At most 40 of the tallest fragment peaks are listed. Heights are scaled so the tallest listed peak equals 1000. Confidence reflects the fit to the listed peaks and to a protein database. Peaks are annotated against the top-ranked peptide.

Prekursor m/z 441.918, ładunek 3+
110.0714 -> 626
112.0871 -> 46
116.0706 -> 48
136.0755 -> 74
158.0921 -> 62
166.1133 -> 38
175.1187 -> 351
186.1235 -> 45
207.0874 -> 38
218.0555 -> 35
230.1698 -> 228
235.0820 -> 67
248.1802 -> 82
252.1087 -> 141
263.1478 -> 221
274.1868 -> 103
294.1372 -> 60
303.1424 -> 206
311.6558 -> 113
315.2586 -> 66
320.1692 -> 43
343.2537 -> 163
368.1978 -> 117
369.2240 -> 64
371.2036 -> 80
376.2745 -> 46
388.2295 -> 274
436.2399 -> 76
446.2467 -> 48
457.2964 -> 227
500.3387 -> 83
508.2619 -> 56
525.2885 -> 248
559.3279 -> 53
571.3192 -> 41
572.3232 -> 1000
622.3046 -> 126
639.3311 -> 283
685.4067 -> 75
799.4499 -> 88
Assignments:
m/z 175.1187: y1 +R
m/z 274.1868: y2 +V
m/z 388.2295: y3 +N
m/z 525.2885: y4 +H
m/z 263.1478: y4^2
m/z 639.3311: y5 +N
m/z 320.1692: y5^2
m/z 343.2537: b1 +[+229.1629]-I
m/z 457.2964: b2 +N
m/z 572.3232: b3 +D
m/z 685.4067: b4 +I
m/z 799.4499: b5 +N
m/z 158.0921: y1-NH3
m/z 371.2036: y3-NH3
m/z 508.2619: y4-NH3
m/z 622.3046: y5-NH3
m/z 311.6558: y5-NH3^2
m/z 368.1978: y6-NH3^2
m/z 315.2586: a1
m/z 436.2399: p-NH3^3
m/z 252.1087: internal NH
m/z 110.0714: Imm-H
m/z 112.0871: Imm-R-NH3
m/z 230.1698: cleaved tag
Peptide: [+229.1629]-INDINHNVR
Reliability: 99%
Modifications: a TMT 6/10/11-plex tag on the N-terminus
Elemental formula: C53[13C]4H95N18[15N]O17
Intensity explained: 82%
Cleavages seen: 8 of 8
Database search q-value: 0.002
Species: Plasmodium falciparum
Observed mass: 1322.732 Da

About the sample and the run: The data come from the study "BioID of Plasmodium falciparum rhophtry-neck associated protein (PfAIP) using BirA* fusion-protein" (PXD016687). The sample was prepared from Plasmodium falciparum. Sample details: material: schizont-infected erythrocytes; genotype: PfAIP-2xFKBP-GFP with mCherry-FRB-BirA* ligase; extract: streptavidin enrichment of biotinylated proteins; method: TMT labelling, nanoLC-MS/MS Q Exactive Plus, positive DDA; mixed samples: rapalog-treated and untreated. Proteins were digested with trypsin.